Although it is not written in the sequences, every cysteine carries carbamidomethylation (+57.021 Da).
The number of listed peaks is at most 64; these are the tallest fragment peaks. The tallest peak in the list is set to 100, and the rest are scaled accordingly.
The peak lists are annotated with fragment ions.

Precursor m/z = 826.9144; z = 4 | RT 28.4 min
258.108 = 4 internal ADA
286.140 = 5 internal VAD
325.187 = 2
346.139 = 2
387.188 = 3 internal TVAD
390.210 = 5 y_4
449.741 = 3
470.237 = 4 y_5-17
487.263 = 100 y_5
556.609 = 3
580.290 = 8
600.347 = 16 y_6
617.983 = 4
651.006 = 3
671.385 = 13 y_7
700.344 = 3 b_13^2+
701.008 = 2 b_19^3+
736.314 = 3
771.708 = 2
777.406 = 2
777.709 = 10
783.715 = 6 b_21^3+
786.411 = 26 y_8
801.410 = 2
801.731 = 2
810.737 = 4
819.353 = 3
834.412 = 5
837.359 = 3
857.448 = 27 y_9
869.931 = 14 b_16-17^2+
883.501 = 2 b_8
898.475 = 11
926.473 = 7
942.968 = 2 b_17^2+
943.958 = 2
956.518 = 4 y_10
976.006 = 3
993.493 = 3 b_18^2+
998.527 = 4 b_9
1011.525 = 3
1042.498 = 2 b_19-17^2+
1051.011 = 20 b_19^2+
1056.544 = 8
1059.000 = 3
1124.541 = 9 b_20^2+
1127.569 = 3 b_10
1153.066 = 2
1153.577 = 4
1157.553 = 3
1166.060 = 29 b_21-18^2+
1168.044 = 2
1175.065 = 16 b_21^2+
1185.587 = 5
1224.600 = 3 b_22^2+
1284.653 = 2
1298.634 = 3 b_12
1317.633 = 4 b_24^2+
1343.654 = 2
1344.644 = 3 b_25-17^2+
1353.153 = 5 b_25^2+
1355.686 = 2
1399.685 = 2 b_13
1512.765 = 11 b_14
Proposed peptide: TLNALRVDDEGNTIKDETDFTVADAIPGSAR
Reliability: confident, 99%
Mods: none
Formula: C139H226N40O53
Calculated mass: 3303.6219 Da
Precursor mass error: +2.0 ppm
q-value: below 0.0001
Order taken from the database: T1-D8, G11-N12, K15-E17, G28-R31

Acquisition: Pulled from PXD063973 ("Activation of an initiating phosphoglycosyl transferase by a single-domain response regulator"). The biological material was derived from Myxococcus xanthus DK 1622. Sample details: strain: DK1622 background; material: cells. The proteins underwent trypsin digestion. The fragmentation method was HCD, and the measurements were made on Orbitrap Exploris 480.